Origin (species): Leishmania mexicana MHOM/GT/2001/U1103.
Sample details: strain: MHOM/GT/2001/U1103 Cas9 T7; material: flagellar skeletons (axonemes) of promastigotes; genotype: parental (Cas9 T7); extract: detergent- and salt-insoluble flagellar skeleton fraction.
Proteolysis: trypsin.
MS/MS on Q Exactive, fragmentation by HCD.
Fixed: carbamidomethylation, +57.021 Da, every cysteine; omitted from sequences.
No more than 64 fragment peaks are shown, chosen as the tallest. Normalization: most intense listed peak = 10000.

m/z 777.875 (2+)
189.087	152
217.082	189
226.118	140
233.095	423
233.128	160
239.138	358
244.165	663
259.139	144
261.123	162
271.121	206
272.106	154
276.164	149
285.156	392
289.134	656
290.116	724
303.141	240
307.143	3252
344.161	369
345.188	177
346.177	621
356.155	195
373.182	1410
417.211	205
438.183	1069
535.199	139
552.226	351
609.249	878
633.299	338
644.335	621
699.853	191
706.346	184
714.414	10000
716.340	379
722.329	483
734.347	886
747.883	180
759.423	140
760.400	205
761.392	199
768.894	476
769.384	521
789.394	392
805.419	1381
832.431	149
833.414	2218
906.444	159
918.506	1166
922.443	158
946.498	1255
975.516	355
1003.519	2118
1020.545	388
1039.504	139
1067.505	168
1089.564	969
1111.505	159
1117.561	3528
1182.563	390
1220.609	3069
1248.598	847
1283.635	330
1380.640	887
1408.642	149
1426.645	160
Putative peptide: SERPYTVLGNMCK
Probability correct: 99%
Elemental formula: C65H107N19O21S2 | Calculated monoisotopic mass: 1553.7330 Da | Bond coverage: 10 of 12 | Protein: Putative 60S ribosomal protein L13a (LMXM_15_0200, E9AQ19) | Location: 150-162 | Precursor neutral mass: 1553.735 Da | Residues whose order the peaks leave open: S1-E2, P4-Y5
Interpreted peaks:
b10 1117.56
y2 307.14
a11 1220.61
b7 833.41
b9 1003.52
b3 373.18
a7 805.42
b8 946.50
a8 918.51
y3 438.18
a10 1089.56
a12 1380.64
b6 734.35
y5 609.25
b11 1248.60
y2-17 290.12
y2-18 289.13
y6 722.33
LGN internal 285.16
y10 1182.56
b6-18 716.34
y4 552.23
b5 633.30
b7(2+) 417.21
b3-17 356.16
b2 217.08
a6 706.35
a3 345.19
y9-18 1067.51
PY internal 261.12
PY-28 internal 233.13
y8 922.44
a2 189.09
b12 1408.64
y4-17 535.20